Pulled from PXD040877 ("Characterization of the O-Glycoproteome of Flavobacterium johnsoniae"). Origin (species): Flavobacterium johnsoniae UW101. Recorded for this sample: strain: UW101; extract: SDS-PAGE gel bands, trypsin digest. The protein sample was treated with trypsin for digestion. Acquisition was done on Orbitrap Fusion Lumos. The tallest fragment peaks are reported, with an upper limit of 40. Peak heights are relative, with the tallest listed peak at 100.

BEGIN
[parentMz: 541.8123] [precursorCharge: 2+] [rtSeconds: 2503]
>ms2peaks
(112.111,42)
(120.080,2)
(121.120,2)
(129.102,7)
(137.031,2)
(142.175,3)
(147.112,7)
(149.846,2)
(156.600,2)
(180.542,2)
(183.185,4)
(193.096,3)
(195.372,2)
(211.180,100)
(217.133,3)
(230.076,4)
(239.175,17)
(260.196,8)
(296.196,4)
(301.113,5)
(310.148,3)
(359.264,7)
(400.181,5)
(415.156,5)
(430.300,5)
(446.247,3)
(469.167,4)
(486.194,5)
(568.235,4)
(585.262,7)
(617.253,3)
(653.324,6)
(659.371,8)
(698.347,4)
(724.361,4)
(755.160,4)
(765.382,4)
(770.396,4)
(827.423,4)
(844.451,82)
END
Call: [Delta:H(2)C(2)]-VIGQNDAVLK, 80%; else other, 20%
Observed mass: 1081.610 Da
Explained peaks: [(147.112, "y1"), (260.196, "y2"), (359.264, "y3"), (430.300, "y4"), (659.371, "y6"), (844.451, "y8"), (239.175, "b2"), (296.196, "b3"), (653.324, "b6"), (724.361, "b7"), (129.102, "y1-H2O"), (770.396, "y7-NH3"), (827.423, "y8-NH3"), (211.180, "a2"), (230.076, "int. ND"), (301.113, "int. NDA"), (400.181, "int. NDAV"), (415.156, "int. GQND")]